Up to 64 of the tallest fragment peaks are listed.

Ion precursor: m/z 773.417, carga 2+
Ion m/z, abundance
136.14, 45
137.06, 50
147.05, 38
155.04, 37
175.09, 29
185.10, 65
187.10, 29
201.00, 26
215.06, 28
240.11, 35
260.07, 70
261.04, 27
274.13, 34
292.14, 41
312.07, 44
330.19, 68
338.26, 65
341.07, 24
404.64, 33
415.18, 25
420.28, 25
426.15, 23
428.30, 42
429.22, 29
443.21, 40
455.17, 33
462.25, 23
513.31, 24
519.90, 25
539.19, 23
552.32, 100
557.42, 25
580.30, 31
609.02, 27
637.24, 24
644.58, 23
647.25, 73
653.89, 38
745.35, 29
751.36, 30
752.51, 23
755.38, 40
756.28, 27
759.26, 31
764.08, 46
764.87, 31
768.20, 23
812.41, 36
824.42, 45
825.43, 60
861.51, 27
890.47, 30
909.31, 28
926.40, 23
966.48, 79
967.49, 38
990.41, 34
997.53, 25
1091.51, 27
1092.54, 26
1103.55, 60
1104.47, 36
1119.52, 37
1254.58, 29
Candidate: LTDIHGNVLQYHK[Label:13C(6)15N(2)] - high
Modifications: a heavy SILAC label on K13
Molecular formula: C63[13C]6H108N18[15N]2O20
Intensity explained: 43%
Bonds covered: 9 of 12
Residues whose order the peaks leave open: L1-T2, V8-Q10
Assignments: {"552.32": "y9++ or a5", "966.48": "y8", "330.19": "b3", "1103.55": "y9", "137.06": "y1-H2O", "764.08": "parent-H2O++", "136.14": "Imm-Y", "312.07": "b3-H2O", "292.14": "y2", "443.21": "b4", "967.49": "y8 M+1", "155.04": "y1", "1104.47": "y9 M+1", "274.13": "y2-H2O", "455.17": "y3", "580.30": "b5", "751.36": "b7", "187.10": "a2", "1254.58": "b11", "215.06": "b2", "1091.51": "b10", "609.02": "y10++", "415.18": "a4", "637.24": "b6", "426.15": "b4-NH3 or b8++"}

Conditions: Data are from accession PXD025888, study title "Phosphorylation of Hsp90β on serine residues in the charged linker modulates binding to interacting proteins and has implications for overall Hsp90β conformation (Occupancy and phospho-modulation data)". Origin (species): Homo sapiens. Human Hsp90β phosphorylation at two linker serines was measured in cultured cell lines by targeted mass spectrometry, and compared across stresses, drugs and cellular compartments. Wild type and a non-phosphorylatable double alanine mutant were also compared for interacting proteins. The peptides were measured on Orbitrap Fusion. The fragment scans are low resolution (about ±0.5 m/z).